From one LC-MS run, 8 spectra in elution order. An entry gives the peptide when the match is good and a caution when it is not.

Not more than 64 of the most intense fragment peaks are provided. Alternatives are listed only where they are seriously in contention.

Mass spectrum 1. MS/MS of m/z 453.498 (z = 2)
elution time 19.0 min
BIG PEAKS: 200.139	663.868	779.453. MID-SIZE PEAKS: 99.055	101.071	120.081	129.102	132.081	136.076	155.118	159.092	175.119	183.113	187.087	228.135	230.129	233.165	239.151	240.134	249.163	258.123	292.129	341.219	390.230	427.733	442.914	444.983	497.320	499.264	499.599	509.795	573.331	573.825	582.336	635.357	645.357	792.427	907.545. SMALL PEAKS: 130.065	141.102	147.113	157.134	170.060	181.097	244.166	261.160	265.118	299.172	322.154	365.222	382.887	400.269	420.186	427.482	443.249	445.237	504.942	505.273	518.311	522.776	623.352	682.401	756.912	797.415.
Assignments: no ion series assigned
Proposed peptide: no reliable match

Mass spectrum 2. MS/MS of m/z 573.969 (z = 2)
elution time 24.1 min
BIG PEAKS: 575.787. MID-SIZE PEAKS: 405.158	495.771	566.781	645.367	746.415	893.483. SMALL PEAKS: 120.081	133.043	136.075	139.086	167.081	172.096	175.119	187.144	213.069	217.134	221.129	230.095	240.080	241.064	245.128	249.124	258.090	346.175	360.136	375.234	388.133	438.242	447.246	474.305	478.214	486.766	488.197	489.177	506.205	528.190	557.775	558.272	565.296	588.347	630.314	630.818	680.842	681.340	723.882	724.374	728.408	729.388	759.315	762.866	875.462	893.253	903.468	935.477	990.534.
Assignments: no ion series assigned
Proposed peptide: not identified

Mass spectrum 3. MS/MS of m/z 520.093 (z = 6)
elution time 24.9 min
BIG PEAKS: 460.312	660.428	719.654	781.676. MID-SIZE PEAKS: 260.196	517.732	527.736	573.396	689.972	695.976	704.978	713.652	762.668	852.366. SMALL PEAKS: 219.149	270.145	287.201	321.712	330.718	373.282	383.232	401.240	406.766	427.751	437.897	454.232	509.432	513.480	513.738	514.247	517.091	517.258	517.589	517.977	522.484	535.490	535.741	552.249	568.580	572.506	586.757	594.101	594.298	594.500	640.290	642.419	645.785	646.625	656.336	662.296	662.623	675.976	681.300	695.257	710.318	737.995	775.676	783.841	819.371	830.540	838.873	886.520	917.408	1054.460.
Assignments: {"y2": 260.196, "y3": 373.282, "y4": 460.312, "y5": 573.396, "y5^2": 287.201, "y6": 660.428, "y6^2": 330.718, "y8": 830.540, "b8": 917.408, "b9": 1054.460, "b9^2": 527.736, "b14^2": 783.841, "b15^2": 852.366, "b15^3": 568.580, "b18^3": 662.296, "b19^3": 695.976, "b20^3": 719.654, "b21^3": 762.668, "b22^3": 781.676, "b23^3": 819.371, "y6-H2O": 642.419, "y6-H2O^2": 321.712, "y8-H2O^2": 406.766, "parent-H2O^6": 517.091, "parent-NH3^6": 517.258, "int LSLS": 401.240, "int PPSTA": 454.232}
Proposed peptide: MSSHHLSHHPC[+57.0215]SPAHPPSTAEGLSLSLIK 99%
Monoisotopic mass: 3114.5128 Da
Explained intensity: 66%
Bond coverage: 14 of 28
Residues the ladder does not order: M1-H8, P10-A14, P16-S18, I28-K29

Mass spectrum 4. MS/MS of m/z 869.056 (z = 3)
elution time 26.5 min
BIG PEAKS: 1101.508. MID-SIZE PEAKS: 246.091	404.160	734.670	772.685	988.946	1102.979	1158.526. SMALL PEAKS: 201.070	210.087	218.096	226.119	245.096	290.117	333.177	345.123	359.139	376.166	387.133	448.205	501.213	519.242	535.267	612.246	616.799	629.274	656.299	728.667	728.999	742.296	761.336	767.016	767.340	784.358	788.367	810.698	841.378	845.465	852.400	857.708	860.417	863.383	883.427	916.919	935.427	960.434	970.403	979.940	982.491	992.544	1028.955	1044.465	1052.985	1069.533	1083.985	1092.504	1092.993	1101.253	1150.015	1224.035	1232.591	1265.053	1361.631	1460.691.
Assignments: no ion series assigned
Proposed peptide: unknown

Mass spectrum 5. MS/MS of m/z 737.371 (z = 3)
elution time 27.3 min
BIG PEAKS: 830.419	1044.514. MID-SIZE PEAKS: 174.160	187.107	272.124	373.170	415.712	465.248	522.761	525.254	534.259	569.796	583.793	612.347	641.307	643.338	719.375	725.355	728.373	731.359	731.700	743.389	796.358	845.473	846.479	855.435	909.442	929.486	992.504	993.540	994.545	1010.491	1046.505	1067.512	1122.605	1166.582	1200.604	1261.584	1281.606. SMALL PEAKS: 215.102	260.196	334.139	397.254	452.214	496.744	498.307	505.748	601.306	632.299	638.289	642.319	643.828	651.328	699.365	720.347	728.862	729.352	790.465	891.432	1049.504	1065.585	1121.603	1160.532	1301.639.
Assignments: no ion series assigned
Proposed peptide: unassigned

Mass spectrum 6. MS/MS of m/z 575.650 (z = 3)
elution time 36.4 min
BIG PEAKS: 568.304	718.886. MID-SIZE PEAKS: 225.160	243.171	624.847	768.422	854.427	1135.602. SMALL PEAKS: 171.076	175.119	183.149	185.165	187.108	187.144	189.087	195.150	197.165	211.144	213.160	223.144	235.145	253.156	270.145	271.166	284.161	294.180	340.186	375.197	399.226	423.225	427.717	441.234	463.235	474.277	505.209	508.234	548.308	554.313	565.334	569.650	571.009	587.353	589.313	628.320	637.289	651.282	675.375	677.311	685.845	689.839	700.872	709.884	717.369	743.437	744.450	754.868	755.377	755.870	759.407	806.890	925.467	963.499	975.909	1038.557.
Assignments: no ion series assigned
Proposed peptide: unknown

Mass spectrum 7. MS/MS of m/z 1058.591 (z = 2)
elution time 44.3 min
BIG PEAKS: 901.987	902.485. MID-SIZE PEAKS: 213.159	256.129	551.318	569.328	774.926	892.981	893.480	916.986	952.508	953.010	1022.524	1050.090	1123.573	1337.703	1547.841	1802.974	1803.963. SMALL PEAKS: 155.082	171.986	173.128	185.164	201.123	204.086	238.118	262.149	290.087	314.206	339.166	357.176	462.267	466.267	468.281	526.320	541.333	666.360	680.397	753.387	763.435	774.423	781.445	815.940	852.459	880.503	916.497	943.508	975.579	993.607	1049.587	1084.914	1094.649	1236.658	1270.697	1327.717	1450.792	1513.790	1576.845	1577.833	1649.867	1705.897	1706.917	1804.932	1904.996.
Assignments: no ion series assigned
Proposed peptide: no confident match

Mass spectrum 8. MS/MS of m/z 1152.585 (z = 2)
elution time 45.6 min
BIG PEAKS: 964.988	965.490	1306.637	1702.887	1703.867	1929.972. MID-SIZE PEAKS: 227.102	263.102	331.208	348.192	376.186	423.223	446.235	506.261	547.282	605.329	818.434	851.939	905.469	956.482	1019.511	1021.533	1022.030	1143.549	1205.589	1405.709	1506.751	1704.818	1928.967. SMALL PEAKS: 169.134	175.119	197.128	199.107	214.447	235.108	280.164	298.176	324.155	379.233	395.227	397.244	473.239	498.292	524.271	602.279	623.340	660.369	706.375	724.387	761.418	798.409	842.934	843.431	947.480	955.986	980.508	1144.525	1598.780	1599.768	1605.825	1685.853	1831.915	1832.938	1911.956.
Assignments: no ion series assigned
Proposed peptide: no reliable match

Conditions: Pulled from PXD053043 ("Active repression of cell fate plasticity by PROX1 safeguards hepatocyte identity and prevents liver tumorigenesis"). The sample was prepared from Mus musculus. Nuclei isolated from liver or hippocampus; PROX1 or control IgG immunoprecipitation on Protein A/G beads; trypsin digestion by autoSP3; nanoLC C18 60 min gradient, Orbitrap Exploris 480, data-dependent acquisition, MaxQuant label-free quantification. Sample details: strain: C57BL/6N; extract: nuclear lysate immunoprecipitation. Digestion: trypsin. Peptides were fragmented with HCD and the spectra were recorded on Orbitrap Exploris 480.